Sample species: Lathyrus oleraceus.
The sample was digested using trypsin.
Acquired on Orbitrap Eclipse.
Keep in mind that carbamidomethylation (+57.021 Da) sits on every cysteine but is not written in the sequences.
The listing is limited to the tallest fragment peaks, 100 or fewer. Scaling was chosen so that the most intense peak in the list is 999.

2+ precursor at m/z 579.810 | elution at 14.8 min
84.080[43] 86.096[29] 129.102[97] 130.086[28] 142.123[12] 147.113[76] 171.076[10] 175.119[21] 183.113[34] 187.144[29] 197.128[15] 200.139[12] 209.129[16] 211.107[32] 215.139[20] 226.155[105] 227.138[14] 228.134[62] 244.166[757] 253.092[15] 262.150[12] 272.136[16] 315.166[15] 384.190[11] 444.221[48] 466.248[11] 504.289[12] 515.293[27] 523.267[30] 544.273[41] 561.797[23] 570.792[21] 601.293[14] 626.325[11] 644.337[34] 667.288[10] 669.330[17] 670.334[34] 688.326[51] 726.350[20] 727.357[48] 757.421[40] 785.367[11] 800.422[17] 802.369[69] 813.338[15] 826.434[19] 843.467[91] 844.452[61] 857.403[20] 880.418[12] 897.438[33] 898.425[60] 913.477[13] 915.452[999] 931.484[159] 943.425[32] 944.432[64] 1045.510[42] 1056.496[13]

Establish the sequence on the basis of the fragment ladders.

The neutral mass of the precursor (m/z 579.810, 2+) is 1157.605 Da.

y series (read from the C-terminus; start 19.018, water plus a proton):
y1 147.113: +128.095 = K
y2 244.166: +97.053 = P
y4 515.293: +271.127 = a mass that would fit D + R
y6 757.421: +242.128 = a mass that would fit E + L/I, or K + N
y7 844.452: +87.031 = S
y8 931.484: +87.032 = S
From: last y ion; to: whole peptide (MH+); difference: 227.13 = a mass that would fit A + R, or L/I + N, or Q + V

b ladder, read from the N-terminal end, beginning with a proton (1.007):
b2 228.134: +227.127 = a mass that would fit A + R, or L/I + N, or Q + V
b3 315.166: +87.032 = S
b ion 800.422: +485.256 = an open gap
b ion 915.452: +115.030 = D
Delta mass, final b ion to full peptide (MH+ minus water): 225.15 = a mass that would fit K + P

b 800.422 plus y 515.293 differs from the neutral mass plus two protons by 156.10 = R

From these steps alone: [227.127 Da]SS[242.128 Da]RDPK.

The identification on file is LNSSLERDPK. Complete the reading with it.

The gap of 227.127 is LN, calculated 227.127.
The gap of 242.128 is LE, calculated 242.127.
Calculated mass 1157.604 Da; observed 1157.605 Da.

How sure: very high, 99%
Ions assigned:
84.08	immonium K-NH3
86.10	immonium L/I
129.10	y1-H2O
130.09	y1-NH3
147.11	y1
200.14	a2
211.11	b2-NH3
226.16	y2-H2O
227.14	y2-NH3
228.13	b2
244.17	y2
272.14	int RD
315.17	b3
384.19	b4-H2O
466.25	y8^2
515.29	y4
523.27	y9^2
757.42	y6
800.42	b7
826.43	y7-H2O
844.45	y7
897.44	b8-H2O
898.43	b8-NH3
913.48	y8-H2O
915.45	b8
931.48	y8